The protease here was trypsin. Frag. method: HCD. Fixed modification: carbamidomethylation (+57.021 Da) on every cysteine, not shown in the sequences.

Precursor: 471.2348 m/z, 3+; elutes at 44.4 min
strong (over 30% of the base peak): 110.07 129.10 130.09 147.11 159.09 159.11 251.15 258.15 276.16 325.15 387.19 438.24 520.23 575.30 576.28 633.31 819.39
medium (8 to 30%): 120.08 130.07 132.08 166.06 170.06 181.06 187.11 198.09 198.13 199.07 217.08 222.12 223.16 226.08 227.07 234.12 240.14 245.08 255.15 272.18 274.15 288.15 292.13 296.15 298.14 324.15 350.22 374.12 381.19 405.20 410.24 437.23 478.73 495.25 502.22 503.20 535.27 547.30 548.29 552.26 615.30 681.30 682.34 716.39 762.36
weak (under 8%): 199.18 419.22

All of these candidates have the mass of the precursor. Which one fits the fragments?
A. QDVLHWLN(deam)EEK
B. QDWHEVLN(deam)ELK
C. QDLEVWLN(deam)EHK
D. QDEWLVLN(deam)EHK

Which one? A, QDVLHWLN(deam)EEK.

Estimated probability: 0.99
Ions assigned: 110.07 is H immonium, 129.10 is y1-H2O, 130.09 is y1-NH3, 147.11 is y1, 159.09 is W immonium, 217.08 is int N(deam)E-CO, 223.16 is int LH-CO, 226.08 is b2-H2O, 227.07 is b2-NH3, 245.08 is int N(deam)E, 251.15 is int LH, 258.15 is y2-H2O, 276.16 is y2, 288.15 is b5-H2O 2+, 296.15 is int HW-CO, 324.15 is int HW, 325.15 is b3-H2O, 350.22 is int VLH, 374.12 is int N(deam)EE, 381.19 is b6-H2O 2+, 387.19 is y3-H2O, 405.20 is y3, 437.23 is int LHW, 438.24 is b4-H2O, 478.73 is y7 2+, 495.25 is b8-H2O 2+, 502.22 is y4-H2O, 503.20 is y4-NH3, 520.23 is y4, 535.27 is y8 2+, 552.26 is int HWLN(deam), 575.30 is b5-H2O, 576.28 is b5-NH3, 615.30 is y5-H2O, 633.31 is y5, 762.36 is b6-NH3, 819.39 is y6